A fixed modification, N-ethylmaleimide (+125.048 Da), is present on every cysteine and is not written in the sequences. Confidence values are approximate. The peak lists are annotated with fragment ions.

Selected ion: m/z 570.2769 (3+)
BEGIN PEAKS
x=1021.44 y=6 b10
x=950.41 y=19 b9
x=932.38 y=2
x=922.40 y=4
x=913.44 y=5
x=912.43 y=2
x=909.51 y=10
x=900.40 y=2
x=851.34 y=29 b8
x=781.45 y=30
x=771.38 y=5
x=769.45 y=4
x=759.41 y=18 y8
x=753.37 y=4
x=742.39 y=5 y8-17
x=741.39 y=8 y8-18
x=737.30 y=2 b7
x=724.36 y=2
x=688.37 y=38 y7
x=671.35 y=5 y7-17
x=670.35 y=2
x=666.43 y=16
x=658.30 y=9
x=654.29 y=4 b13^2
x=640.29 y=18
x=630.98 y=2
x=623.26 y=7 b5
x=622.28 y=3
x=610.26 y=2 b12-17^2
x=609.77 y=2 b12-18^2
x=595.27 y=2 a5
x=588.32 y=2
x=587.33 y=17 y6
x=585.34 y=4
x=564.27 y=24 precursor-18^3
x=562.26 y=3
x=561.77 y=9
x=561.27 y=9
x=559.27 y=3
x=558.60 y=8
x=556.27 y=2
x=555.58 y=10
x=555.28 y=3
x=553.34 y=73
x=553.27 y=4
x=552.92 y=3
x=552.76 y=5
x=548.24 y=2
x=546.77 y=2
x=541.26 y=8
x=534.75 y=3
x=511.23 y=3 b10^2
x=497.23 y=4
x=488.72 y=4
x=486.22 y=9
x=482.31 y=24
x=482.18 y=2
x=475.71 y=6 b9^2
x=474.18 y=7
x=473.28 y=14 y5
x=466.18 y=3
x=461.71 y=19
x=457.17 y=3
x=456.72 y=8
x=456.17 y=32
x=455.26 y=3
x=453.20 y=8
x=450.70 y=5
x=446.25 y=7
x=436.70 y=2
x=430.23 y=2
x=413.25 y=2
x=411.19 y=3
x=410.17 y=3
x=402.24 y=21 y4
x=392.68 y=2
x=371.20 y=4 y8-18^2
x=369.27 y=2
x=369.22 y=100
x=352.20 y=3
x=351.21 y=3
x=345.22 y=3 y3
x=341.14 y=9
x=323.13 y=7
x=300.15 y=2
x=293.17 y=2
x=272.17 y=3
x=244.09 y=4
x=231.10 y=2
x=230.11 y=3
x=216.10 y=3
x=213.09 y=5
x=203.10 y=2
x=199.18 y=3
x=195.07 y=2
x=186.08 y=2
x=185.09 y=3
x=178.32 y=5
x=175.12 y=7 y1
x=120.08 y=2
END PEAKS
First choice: GSCHIGGNVATNAGGLR, 0.99
Calculated monoisotopic mass: 1707.8111 Da | Error: -1.3 ppm | Matched intensity: 29% | Cleavages seen: 10 of 16 | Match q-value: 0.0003 | Order not shown by the fragments: G1-I5, G15-L16
Looks chimeric with: ETQDIALPPR (2+, m/z 570.31): b2 231.10, y2 272.17, y3 369.22, b4 474.18, y4 482.31, y5 553.34, b6 658.30, y6 666.43, b7 771.38, y7 781.45, y8 909.51

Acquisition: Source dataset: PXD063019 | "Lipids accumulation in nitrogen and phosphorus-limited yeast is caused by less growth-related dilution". Species listed for the study: Yarrowia lipolytica and Rhodotorula toruloides. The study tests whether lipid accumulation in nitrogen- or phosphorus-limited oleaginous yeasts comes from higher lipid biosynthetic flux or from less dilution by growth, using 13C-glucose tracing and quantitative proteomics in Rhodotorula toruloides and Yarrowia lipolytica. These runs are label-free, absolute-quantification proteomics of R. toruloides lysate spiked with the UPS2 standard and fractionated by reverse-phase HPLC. Conditions of this sample: strain: IFO0880; material: cells; method: label-free data-dependent acquisition, Orbitrap Fusion Lumos. Digested with trypsin. Peptide fragmentation: HCD.